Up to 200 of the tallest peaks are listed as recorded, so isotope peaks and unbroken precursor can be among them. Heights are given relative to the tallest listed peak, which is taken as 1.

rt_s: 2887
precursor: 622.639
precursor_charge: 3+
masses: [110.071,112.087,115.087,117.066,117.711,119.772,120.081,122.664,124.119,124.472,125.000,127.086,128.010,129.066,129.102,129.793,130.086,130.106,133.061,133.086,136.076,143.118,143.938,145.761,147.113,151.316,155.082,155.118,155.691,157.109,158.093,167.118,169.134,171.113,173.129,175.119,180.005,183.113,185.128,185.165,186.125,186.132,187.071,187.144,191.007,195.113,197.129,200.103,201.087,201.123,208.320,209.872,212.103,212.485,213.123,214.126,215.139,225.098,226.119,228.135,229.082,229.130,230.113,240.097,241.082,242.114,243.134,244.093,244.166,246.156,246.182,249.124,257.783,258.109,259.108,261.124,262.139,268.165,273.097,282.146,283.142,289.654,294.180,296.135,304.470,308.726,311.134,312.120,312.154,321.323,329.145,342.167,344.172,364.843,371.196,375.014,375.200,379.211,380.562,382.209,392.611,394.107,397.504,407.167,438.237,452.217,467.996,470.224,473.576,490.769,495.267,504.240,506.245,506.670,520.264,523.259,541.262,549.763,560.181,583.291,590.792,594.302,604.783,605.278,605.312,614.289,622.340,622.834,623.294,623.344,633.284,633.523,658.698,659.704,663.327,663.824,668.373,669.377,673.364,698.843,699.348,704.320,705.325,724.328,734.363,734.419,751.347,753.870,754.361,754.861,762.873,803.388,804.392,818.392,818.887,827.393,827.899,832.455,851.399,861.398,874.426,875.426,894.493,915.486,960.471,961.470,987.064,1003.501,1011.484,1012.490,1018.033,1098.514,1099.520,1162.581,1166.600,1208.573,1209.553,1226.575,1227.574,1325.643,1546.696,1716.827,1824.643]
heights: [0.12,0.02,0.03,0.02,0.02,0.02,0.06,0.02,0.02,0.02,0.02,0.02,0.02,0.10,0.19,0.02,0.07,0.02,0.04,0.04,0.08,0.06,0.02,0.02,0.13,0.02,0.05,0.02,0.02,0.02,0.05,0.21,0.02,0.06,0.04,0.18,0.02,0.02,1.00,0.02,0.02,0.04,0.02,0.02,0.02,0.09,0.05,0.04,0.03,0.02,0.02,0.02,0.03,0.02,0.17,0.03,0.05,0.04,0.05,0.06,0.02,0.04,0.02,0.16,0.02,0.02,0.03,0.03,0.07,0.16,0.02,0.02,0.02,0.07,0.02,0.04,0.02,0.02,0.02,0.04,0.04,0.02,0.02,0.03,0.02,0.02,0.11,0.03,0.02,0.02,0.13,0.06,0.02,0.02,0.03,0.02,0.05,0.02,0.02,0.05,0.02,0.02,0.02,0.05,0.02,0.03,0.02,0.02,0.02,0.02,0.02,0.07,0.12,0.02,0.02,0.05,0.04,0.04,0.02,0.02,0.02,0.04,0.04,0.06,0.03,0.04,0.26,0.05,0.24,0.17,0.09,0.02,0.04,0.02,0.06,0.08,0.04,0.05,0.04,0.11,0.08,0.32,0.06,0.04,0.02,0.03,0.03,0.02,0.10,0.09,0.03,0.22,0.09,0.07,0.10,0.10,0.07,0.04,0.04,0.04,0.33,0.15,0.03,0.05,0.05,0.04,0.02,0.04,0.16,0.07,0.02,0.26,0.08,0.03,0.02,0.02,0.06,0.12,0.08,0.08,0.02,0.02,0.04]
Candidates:
1) [Acetyl]-GIEQAVQSHAVAEEEAR - 0.99
Monoisotopic mass: 1864.8915 Da; Matched intensity: 59%; Bonds covered: 15 of 16; From protein: MICOS complex subunit MIC60 (IMMT, Q16891); Residues: 548-564; Protein's organism: Homo sapiens; Precursor neutral mass: 1864.895 Da; Residues the ladder does not order: G1-I2
Labelled peaks:
H immonium 110.071
R-NH3 immonium 112.087
AV-CO internal 143.118
y1-H2O 157.109
y1-NH3 158.093
AV internal 171.113
y1 175.119
a2 185.128
a2 13C 186.132
b2-H2O 195.113
QA internal 200.103
AE internal 201.087
b2 213.123
b2 13C 214.126
IE-CO internal 215.139
SH internal 225.098
VQ internal 228.135
y2-NH3 229.130
EQ-CO internal 230.113
EQ-H2O internal 240.097
IE internal 243.134
y2 246.156
EQ internal 258.109
SHA internal 296.135
EQA-H2O internal 311.134
EQA internal 329.145
b3 342.167
y3 375.200
HAVA internal 379.211
b4-H2O 452.217
b4 470.224
y4 504.240
y9++ 506.245
b5 541.262
y10++ 549.763
y11-H2O++ 604.783
y11-NH3++ 605.278
y5 633.284
y12++ 663.327
y12++ 13C 663.824
y13++ 698.843
y13++ 13C 699.348
y6 704.320
y6 13C 705.325
y14-H2O++ 753.870
y14-NH3++ 754.361
y14-NH3++ 13C 754.861
y14++ 762.873
y7 803.388
y7 13C 804.392
y15-H2O++ 818.392
y15-NH3++ 818.887
y15++ 827.393
y15++ 13C 827.899
y8 874.426
y8 13C 875.426
y9 1011.484
y9 13C 1012.490
y10 1098.514
y10 13C 1099.520
b11 1162.581
y11-H2O 1208.573
y11-NH3 1209.553
y11 1226.575
y11 13C 1227.574
y12 1325.643

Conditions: organism=Homo sapiens. Experimental condition: clinical group: histologically normal; time: adult; material: testis; extract: SDS-PAGE gel protein fractionation; method: gel fractionation, LTQ Orbitrap Elite; fraction: 09. The enzyme used for digestion was trypsin. The fragmentation method was HCD.